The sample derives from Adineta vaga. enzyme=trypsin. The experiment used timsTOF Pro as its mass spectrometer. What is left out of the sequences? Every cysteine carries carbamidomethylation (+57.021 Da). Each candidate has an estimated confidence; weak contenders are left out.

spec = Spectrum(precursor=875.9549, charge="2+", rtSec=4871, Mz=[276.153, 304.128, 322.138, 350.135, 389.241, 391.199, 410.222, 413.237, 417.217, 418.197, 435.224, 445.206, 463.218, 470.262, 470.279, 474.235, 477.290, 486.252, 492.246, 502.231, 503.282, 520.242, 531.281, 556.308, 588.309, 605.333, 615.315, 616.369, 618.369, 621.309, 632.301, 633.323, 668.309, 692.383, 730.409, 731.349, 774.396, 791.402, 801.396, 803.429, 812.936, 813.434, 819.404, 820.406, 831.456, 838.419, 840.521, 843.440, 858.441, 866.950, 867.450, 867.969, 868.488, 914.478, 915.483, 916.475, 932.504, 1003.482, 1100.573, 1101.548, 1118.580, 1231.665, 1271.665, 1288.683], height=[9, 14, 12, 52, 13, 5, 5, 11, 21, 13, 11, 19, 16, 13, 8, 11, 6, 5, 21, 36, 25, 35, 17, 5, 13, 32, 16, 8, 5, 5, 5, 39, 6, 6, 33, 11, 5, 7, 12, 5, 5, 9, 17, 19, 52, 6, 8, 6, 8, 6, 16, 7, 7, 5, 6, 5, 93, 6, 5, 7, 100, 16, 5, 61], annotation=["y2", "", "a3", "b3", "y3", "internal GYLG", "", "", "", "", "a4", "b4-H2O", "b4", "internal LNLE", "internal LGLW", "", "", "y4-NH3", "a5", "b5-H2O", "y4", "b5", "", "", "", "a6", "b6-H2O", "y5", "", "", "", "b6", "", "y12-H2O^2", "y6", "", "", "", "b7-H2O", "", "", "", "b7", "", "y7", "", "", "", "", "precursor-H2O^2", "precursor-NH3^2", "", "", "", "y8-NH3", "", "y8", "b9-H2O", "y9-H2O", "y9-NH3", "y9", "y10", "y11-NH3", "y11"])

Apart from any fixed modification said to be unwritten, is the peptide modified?
No, none.

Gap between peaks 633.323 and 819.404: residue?
A gap of 186.081 fits tryptophan (W), residue mass 186.079.

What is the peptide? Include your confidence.
1. EGYLGLWTTNLNLEK (prob. 0.99)

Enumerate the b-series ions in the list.
b3, b4, b5, b6 and b7.

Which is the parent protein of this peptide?
EF-hand domain-containing protein (EDS130_LOCUS16534, A0A814J537, Adineta ricciae), residues 174 to 188; the same sequence is also encoded elsewhere (other genes: 8).